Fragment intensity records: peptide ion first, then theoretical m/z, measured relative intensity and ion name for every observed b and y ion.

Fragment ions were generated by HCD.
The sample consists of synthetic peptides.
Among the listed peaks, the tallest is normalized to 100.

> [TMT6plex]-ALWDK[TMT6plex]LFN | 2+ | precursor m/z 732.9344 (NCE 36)
```text
301.207	76% b1
414.291	52% b2
536.831	76% b5^2
593.373	48% b6^2
600.371	21% b3
666.908	62% b7^2
715.398	100% b4
750.471	72% y4
865.498	31% y5
1051.577	38% y6
1164.661	31% y7
```

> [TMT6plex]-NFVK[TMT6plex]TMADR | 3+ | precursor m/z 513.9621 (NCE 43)
```text
175.119	100% y1
290.146	3% y2
344.213	26% b1
361.183	5% y3
474.308	21% b4^2
475.768	4% y6^2
491.282	28% b2
492.223	5% y4
524.831	18% b5^2
590.350	23% b3
593.271	8% y5
598.837	6% y8^2
625.870	3% b7^2
683.384	15% b8^2
950.529	3% y6
1049.598	2% y7
```

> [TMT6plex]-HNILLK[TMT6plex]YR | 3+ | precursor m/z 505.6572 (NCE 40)
```text
175.119	100% y1
184.118	4% b1^2
241.140	31% b2^2
297.682	13% b3^2
338.182	8% y2
367.229	37% b1
404.766	4% y4^2
461.308	6% y5^2
481.272	48% b2
574.871	18% y7^2
589.395	8% b6^2
594.356	28% b3
695.440	12% y3
707.440	19% b4
808.524	14% y4
820.524	10% b5
921.608	15% y5
1034.692	9% y6
1148.735	24% y7
```

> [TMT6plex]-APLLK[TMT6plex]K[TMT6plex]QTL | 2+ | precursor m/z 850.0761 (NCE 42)
```text
301.207	100% b1
398.260	11% b2
491.347	2% b5^2
511.344	21% b3
538.366	2% y5^2
594.908	3% y6^2
624.428	15% b4
669.976	6% b6^2
699.976	19% y8^2
718.466	15% y4
734.005	5% b7^2
784.529	2% b8^2
981.686	7% b5
1075.724	9% y5
1188.808	5% y6
1301.892	2% y7
1398.945	19% y8
```

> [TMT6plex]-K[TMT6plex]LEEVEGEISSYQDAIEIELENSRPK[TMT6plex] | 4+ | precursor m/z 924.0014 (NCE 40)
```text
294.218	5% b1^2
350.760	3% b2^2
358.734	1% y4^2
376.276	14% y1
415.281	20% b3^2
415.756	6% y5^2
473.328	31% y2
479.802	52% b4^2
529.337	20% b5^2
536.819	10% y7^2
587.428	9% b1
593.858	36% b6^2
601.341	8% y8^2
622.369	42% b7^2
629.430	3% y3
657.883	11% y9^2
686.890	100% b8^2
700.512	3% b2
716.462	5% y4
722.404	14% y10^2
743.432	18% b9^2
774.411	2% y18^3
778.946	12% y11^2
786.948	15% b10^2
814.464	17% y12^2
829.555	6% b3
830.505	13% y5
871.978	10% y13^2
936.007	4% y14^2
958.597	15% b4
959.547	10% y6
1017.539	3% y15^2
1033.538	7% b14^2
1057.666	7% b5
1061.055	2% y16^2
1072.631	17% y7
1104.571	4% y17^2
1186.708	7% b6
1201.674	19% y8
1243.730	5% b7
1314.758	12% y9
1372.772	11% b8
1443.800	17% y10
1556.885	4% y11
1627.922	4% y12
```

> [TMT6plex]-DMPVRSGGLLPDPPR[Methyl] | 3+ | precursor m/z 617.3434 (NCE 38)
```text
189.135	31% y1
286.187	2% y2
298.164	1% y5^2
345.197	11% b1
383.240	100% y3
414.734	2% b5^2
476.238	6% b2
515.271	2% b8^2
571.813	9% b9^2
595.320	2% y5
628.355	14% b10^2
672.359	3% b4
676.882	3% b11^2
734.395	86% b12^2
753.417	1% y14^2
782.921	1% b13^2
1022.563	1% y10
1142.619	1% b9
1255.703	2% b10
```

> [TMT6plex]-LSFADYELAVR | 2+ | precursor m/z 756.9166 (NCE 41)
```text
175.119	95% y1
274.187	11% y2
343.254	43% b1
345.224	12% y3
430.286	32% b2
458.309	50% y4
577.355	22% b3
587.351	6% y5
648.392	18% b4
750.414	88% y6
763.419	100% b5
865.441	7% y7
926.482	26% b6
936.479	8% y8
1055.525	46% b7
1083.547	8% y9
1168.609	8% b8
1170.579	21% y10
1239.646	4% b9
1338.714	5% b10
```

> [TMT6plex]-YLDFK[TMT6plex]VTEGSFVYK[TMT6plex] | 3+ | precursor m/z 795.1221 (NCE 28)
```text
376.276	33% y1
393.234	25% b1
506.318	12% b2
539.339	42% y2
563.339	30% b5^2
612.873	51% b6^2
621.345	82% b3
638.407	25% y3
663.397	27% b7^2
727.918	82% b8^2
756.429	21% b9^2
768.413	7% b4
785.476	19% y4
799.945	36% b10^2
808.477	11% y10^2
872.508	9% y5
873.479	31% b11^2
882.011	100% y11^2
923.014	32% b12^2
929.529	26% y6
939.524	12% y12^2
996.066	15% y13^2
1004.545	10% b13^2
1058.572	8% y7
1159.620	9% y8
1258.688	5% y9
```

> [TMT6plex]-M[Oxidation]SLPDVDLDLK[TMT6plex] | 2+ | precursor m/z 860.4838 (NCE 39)
```text
376.276	43% y1
377.206	13% b1
464.238	20% b2
489.360	100% y2
572.327	2% y8^2
577.322	13% b3
604.387	16% y3
717.471	31% y4
789.401	4% b5
832.498	11% y5
931.566	14% y6
1003.497	2% b7
1046.593	2% y7
1143.646	26% y8
1256.730	4% y9
1343.762	3% y10
```

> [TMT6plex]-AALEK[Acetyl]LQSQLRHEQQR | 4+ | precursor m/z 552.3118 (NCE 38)
```text
175.119	12% y1
301.207	7% b1
303.178	1% y2
372.244	32% b2
392.742	6% b5^2
427.223	4% y6^2
431.236	11% y3
474.924	1% y11^3
483.765	4% y7^2
485.328	35% b3
531.625	2% y12^3
547.794	7% y8^2
560.279	4% y4
591.310	58% y9^2
614.371	34% b4
655.340	100% y10^2
697.338	8% y5
711.882	64% y11^2
784.477	28% b5
796.934	15% y12^2
853.439	2% y6
861.456	3% y13^2
897.561	4% b6
```